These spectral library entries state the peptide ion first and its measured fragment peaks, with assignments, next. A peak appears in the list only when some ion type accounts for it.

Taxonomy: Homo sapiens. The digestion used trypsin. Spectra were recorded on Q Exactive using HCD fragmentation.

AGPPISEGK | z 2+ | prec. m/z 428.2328
101.071 10 a2
102.055 5 immonium E
127.087 26 GP-CO internal
129.066 13 b2
129.102 18 y1-H2O
130.087 5 y1-NH3
147.113 9 y1
155.082 15 GP internal
183.149 9 PI-CO internal
186.124 5 y2-H2O
204.134 32 y2
211.145 6 PI internal
226.119 8 b3
315.167 4 y3-H2O
315.676 13 y6 2+
333.177 5 y3
364.203 73 y7 2+
420.210 28 y4
524.274 8 PPISE internal
533.294 13 y5
581.296 4 PPISEG internal
612.337 5 y6-H2O
630.347 100 y6
727.399 14 y7
784.424 4 y8
Confidence in the match: 99%

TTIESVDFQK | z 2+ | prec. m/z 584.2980
101.071 17 immonium Q
120.081 42 immonium F
129.102 79 y1-H2O
130.086 100 y1-NH3
147.113 30 y1
175.107 78 a2
185.092 43 b2-H2O
187.144 34 TI-CO internal
203.103 79 b2
215.139 33 TI internal
243.133 23 IE internal
257.161 11 y2-H2O
258.144 19 y2-NH3
275.171 20 y2
276.134 12 FQ internal
298.175 31 b3-H2O
422.241 28 y3
537.268 22 y4
636.335 11 y5
723.368 59 y6
834.392 14 y7-H2O
852.410 61 y7
965.495 48 y8
Confidence in the match: 99%

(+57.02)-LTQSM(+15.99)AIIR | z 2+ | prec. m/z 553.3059
101.071 4 immonium Q
143.118 100 a1
175.119 9 y1
230.114 2 TQ internal
244.166 9 a2
254.150 5 b2-H2O
272.160 6 b2
288.202 5 y2
401.286 2 y3
472.325 3 y4
619.360 2 y5
642.396 7 y6-CH4SO
706.391 11 y6
770.452 14 y7-CH4SO
817.425 2 y7-NH3
834.451 12 y7
871.498 9 y8-CH4SO
935.498 10 y8
Confidence in the match: 85%

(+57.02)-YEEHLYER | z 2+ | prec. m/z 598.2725
102.055 7 immonium E
110.072 16 immonium H
136.076 12 immonium Y
175.119 20 y1
193.097 100 a1
322.140 18 a2
350.135 11 b2
467.227 14 y3
479.175 6 b3
580.311 14 y4
717.367 19 y5
846.412 23 y6
975.453 18 y7
Confidence in the match: 85%

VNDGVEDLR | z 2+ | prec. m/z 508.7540
102.055 8 immonium E
158.093 7 y1-NH3
175.119 33 y1
186.124 11 a2
197.092 21 b2-NH3
214.119 31 b2
230.077 16 ND internal
288.203 100 y2
329.145 7 b3
369.139 16 b4-NH3
403.231 13 y3
532.273 40 y4
631.342 11 y5
688.362 49 y6
803.390 59 y7
900.405 13 y8-NH3
917.432 30 y8
Confidence in the match: 99%